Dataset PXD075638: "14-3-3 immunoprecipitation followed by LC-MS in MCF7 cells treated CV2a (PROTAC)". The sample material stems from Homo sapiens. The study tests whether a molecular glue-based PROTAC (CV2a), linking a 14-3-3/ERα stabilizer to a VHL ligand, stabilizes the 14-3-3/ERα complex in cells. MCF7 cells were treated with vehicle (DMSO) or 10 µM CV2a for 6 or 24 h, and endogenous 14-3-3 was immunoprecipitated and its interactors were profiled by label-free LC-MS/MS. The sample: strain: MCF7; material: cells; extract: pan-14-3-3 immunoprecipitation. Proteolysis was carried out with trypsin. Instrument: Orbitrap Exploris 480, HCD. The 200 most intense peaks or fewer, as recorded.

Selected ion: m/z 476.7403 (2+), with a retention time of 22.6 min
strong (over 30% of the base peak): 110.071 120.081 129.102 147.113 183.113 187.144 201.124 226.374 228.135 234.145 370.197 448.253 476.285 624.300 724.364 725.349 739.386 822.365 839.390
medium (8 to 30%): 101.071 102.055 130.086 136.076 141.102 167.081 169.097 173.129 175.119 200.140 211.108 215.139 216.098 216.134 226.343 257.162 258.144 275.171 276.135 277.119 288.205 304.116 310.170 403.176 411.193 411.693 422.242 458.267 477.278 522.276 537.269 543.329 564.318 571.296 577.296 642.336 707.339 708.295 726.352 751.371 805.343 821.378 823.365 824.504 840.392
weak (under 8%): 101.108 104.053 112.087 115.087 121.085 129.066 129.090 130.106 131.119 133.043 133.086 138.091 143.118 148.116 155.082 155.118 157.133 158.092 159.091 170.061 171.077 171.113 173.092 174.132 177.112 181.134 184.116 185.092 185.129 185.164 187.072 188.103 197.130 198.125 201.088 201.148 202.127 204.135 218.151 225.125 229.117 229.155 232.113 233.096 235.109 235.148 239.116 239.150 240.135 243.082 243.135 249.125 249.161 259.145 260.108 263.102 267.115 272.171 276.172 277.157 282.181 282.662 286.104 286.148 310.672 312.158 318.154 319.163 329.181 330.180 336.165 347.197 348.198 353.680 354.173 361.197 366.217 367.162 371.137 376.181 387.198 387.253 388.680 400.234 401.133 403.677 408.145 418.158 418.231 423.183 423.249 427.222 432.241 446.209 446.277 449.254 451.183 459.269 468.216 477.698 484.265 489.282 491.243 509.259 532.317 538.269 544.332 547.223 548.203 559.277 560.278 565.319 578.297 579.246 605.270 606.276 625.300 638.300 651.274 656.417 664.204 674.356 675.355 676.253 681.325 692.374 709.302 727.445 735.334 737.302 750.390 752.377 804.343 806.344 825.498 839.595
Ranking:
1. LNTSDFQK - near certain, 99%
Molecular formula: C41H65N11O15
Calculated mass: 951.4662 Da
Precursor error: -0.1 ppm
Matched intensity: 35%
Bond coverage: 7 of 7
Organism: Homo sapiens
Neutral mass: 951.466 Da
Peaks accounted for: 147.11 (y1+), 275.17 (y2+), 422.24 (y3+), 537.27 (y4+), 624.30 (y5+), 725.35 (y6+), 839.39 (y7+), 228.14 (b2+), 329.18 (b3+), 129.10 (y1-H2O+), 130.09 (y1-NH3+), 257.16 (y2-H2O+), 258.14 (y2-NH3+), 707.34 (y6-H2O+), 354.17 (y6-H2O++), 821.38 (y7-H2O+), 822.37 (y7-NH3+), 411.19 (y7-H2O++), 211.11 (b2-NH3+), 312.16 (b3-NH3+), 200.14 (a2+), 286.10 (TSD-H2O internal), 304.12 (TSD internal), 418.16 (NTSD internal), 451.18 (TSDF internal), 101.07 (imm Q), 101.11 (imm K), 120.08 (imm F), 121.09 (imm F M+1), 130.11 (y1-H2O+ M+1), 148.12 (y1+ M+1), 259.15 (y2-NH3+ M+1), 411.69 (y7-H2O++ M+1), 423.25 (y3+ M+1), 538.27 (y4+ M+1), 625.30 (y5+ M+1), 726.35 (y6+ M+1), 823.37 (y7-NH3+ M+1), 840.39 (y7+ M+1)